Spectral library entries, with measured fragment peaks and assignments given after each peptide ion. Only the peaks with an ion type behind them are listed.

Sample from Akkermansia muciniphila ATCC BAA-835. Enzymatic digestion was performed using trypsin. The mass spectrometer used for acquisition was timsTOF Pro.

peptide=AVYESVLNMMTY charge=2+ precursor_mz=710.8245
1007.500  517 = b9 / 876.445  999 = b8 / 871.394  322 = y7 / 762.403  677 = b7 /
734.402  234 = a7 / 659.250  397 = y5 / 550.248  269 = b5 / 545.202  294 = y4 /
414.165  964 = y3 / 396.161  262 = y3-H2O / 334.180  531 = b3 / 283.128  418 = y2
Estimated probability: 0.98

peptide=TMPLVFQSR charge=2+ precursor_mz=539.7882
846.481  999 = y7 / 828.465  10 = y7-H2O / 749.427  216 = y6 / 636.342  461 = y5 /
619.316  10 = y5-NH3 / 537.275  229 = y4 / 530.787  21 = prec-H2O(2+) / 457.276  14 = internal PLVF /
390.208  35 = y3 / 310.211  39 = internal PLV / 262.149  18 = y2 / 233.095  10 = b2
Estimated probability: 0.99

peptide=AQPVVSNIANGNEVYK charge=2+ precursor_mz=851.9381
1702.868  472 = prec / 1503.777  999 = y14 / 1486.756  86 = y14-NH3 / 1208.592  20 = y11 /
894.429  63 = y8 / 823.396  66 = y7 / 709.352  29 = y6 / 703.867  15 = y13(2+) /
696.367  18 = b7 / 652.324  15 = y5 / 582.323  27 = b6 / 495.295  62 = b5 /
409.242  54 = y3 / 396.223  74 = b4 / 296.195  35 = internal PVV
Estimated probability: 0.99

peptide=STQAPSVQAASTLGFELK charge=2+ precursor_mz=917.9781
1834.948  999 = prec / 1646.874  102 = y16 / 1628.858  33 = y16-H2O / 1518.805  170 = y15 /
1447.776  538 = y14 / 1164.617  40 = y11 / 1036.565  45 = y10 / 965.532  61 = y9 /
894.498  49 = y8 / 870.435  46 = b9 / 852.423  24 = b9-H2O / 807.453  18 = y7 /
799.387  53 = b8 / 781.384  26 = b8-H2O / 715.885  32 = y14-NH3(2+) / 706.408  27 = y6 /
671.333  105 = b7 / 653.322  58 = b7-H2O / 593.327  107 = y5 / 554.289  13 = internal PSVQAA /
536.310  32 = y4 / 485.234  32 = b5 / 467.221  20 = b5-H2O / 457.240  19 = a5 /
447.220  14 = internal LGFE / 388.182  409 = b4 / 384.185  18 = internal QAPS / 371.227  20 = y3-H2O /
370.172  29 = b4-H2O / 317.145  118 = b3 / 299.136  90 = b3-H2O / 277.118  15 = internal FE
Estimated probability: 0.99

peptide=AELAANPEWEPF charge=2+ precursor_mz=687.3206
1111.512  364 = b10 / 1093.500  110 = b10-H2O / 982.439  115 = b9 / 918.396  95 = y7 /
804.351  545 = y6 / 796.380  203 = b8 / 779.352  104 = b8-NH3 / 578.251  144 = y4 /
570.279  381 = b6 / 553.265  229 = b6-NH3 / 542.224  860 = internal PEWE / 456.243  275 = b5 /
428.247  105 = a5 / 413.182  208 = internal PEW / 385.205  161 = b4 / 314.168  151 = b3 /
263.140  999 = y2 / 201.085  99 = b2
Estimated probability: 0.99